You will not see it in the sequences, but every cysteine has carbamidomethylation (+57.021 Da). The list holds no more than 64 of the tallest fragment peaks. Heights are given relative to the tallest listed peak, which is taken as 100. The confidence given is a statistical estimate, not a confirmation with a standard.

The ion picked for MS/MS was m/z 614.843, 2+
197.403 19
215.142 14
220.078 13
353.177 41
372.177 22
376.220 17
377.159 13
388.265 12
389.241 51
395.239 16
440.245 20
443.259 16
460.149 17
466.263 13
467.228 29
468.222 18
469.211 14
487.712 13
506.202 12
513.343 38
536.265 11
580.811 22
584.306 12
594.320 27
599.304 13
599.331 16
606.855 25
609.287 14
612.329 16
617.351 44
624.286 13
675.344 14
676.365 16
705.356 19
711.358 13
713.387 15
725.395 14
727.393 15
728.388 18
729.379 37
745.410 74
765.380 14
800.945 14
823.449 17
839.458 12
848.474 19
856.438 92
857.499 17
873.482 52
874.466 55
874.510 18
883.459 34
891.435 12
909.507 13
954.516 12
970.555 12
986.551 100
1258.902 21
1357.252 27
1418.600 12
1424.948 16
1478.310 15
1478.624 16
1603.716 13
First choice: EIIQQIDLEK
Confidence: near certain
Elemental formula: C54H93N13O19
Calculated mass: 1227.6711 Da
Explained intensity: 32%
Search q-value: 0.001
Protein: Apolipoprotein B (apobb.1, A0A8C9X489)
Neutral mass: 1227.671 Da
Order not fixed by the main ion series: E1-I2, I3-Q4, I6-D7, L8-K10
What each peak is: 215.142 [a2+], 389.241 [y3+], 466.263 [b4-H2O+], 594.320 [b5-H2O+], 612.329 [b5+], 617.351 [y5+], 727.393 [y6-H2O+], 728.388 [y6-NH3+], 745.410 [y6+], 856.438 [y7-NH3+], 986.551 [y8+]

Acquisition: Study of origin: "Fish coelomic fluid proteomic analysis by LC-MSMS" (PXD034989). Digestion was done with trypsin. These spectra were measured on timsTOF Pro.